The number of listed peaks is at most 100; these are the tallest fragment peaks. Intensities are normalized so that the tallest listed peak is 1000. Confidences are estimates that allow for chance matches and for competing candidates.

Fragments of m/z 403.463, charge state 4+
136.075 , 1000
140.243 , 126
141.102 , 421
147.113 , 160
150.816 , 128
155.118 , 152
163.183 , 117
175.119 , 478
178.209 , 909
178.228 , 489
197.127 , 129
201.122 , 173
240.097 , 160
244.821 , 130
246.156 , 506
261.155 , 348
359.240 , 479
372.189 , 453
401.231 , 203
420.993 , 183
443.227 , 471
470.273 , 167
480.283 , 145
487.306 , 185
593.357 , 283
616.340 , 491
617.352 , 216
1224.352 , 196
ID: KQDAFYK[+114.0429]EQLAR
Reliability: probable, 95%
Modified residues: a diglycine remnant of ubiquitin on K7
Chemical formula: C71H111N21O22
Cleavages seen: 7 of 11
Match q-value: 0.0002
Protein match: MICOS complex subunit MIC19 (CHCHD3, Q9NX63)
Location: 136-147
Taxon: Homo sapiens
Neutral mass: 1609.823 Da
Order not fixed by the main ion series: K1-D3, F5-K7
Annotated peaks: imm(Y) at 136.08, y1 at 175.12, y2 at 246.16, y3 at 359.24, b3 at 372.19, b4 at 443.23, y4-17 at 470.27, y4 at 487.31, y5 at 616.34

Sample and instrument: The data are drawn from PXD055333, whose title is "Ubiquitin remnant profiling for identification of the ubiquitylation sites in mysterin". The analysed material came from Homo sapiens. HEK293T lysates trypsin-digested; K-ε-GG ubiquitin remnant peptides enriched (PTMScan kit); EASY-nLC 1200 C18 120-min gradient; Orbitrap Fusion Lumos DDA, HCD 30%. Conditions of this sample: strain: HEK293T; material: cells; extract: K-ε-GG ubiquitin remnant peptide enrichment. The proteins were cleaved with trypsin. Recorded with HCD fragmentation (instrument: Orbitrap Fusion Lumos).